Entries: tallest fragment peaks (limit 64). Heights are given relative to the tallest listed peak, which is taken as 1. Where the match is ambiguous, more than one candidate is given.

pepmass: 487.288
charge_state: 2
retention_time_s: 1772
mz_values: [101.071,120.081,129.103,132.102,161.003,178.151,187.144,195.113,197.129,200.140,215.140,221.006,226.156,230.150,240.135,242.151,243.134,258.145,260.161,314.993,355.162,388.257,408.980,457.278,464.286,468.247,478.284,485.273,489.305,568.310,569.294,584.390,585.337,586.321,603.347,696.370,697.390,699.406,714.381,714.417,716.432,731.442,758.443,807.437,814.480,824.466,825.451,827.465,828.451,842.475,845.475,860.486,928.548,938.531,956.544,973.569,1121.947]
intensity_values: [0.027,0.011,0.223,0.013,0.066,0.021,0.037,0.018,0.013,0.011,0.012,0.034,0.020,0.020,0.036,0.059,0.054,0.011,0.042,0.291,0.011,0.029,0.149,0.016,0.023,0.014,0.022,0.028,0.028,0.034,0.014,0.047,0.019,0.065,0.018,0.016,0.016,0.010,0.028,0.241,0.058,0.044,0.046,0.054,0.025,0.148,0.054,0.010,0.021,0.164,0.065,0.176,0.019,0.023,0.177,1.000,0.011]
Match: KENLTKQI (confidence 0.99)
Modified residues: none
Chemical formula: C42H76N12O14
Monoisotopic mass: 972.5604 Da
Backbone bonds with an ion: 6 of 7
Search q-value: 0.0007
Residues the ladder does not order: N3-L4
Fragment annotation: 101.071 imm Q; 132.102 y1+; 230.150 a2+; 240.135 b2-H2O+; 242.151 y2-H2O+; 243.134 y2-NH3+; 258.145 b2+; 260.161 y2+; 355.162 b3-NH3+; 388.257 y3+; 457.278 a4+; 468.247 b4-NH3+; 478.284 parent-H2O++; 485.273 b4+; 489.305 y4+; 568.310 b5-H2O+; 569.294 b5-NH3+; 586.321 b5+; 697.390 b6-NH3+; 699.406 y6-NH3+; 714.417 b6+; 716.432 y6+; 814.480 a7+; 824.466 b7-H2O+; 825.451 b7-NH3+; 827.465 y7-H2O+; 828.451 y7-NH3+; 842.475 b7+; 845.475 y7+; 973.569 parent+

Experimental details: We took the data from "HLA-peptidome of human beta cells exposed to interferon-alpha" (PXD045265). Biological source: Homo sapiens. Sample details: strain: ECN90 beta-cell line; material: pancreatic beta cells; treatment: interferon-alpha; fraction: even HPLC fractions pool. Sample preparation did not include digestion with a protease. Spectra were acquired on Q Exactive HF.